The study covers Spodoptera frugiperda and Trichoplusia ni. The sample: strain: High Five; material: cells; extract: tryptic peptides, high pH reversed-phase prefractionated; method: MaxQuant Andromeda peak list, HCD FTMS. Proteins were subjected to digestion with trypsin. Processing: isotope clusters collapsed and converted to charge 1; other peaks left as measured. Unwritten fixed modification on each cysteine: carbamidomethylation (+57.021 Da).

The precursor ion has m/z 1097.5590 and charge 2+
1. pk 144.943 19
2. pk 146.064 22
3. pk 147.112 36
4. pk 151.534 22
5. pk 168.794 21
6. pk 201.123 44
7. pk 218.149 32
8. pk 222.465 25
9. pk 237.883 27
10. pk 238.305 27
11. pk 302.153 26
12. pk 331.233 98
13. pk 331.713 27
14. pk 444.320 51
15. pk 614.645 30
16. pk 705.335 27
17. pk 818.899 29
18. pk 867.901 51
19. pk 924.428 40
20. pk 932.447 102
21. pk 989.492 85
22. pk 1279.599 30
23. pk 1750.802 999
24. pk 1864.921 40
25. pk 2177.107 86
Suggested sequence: SLLEQGHDRQDELNDLLAK (0.90)
Molecular formula: C92H152N28O34; Calculated monoisotopic mass: 2193.1026 Da; Error: +0.4 ppm; Explained intensity: 70%; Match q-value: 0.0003; Precursor neutral mass: 2193.103 Da; Residues the ladder does not order: S1-L2, L3-D11, E12-D15
What each peak is: 147.11 -> y(1); 201.12 -> b(2); 218.15 -> y(2); 331.23 -> y(3); 444.32 -> y(4); 932.45 -> b(16)++; 1279.60 -> b(11); 1750.80 -> b(15)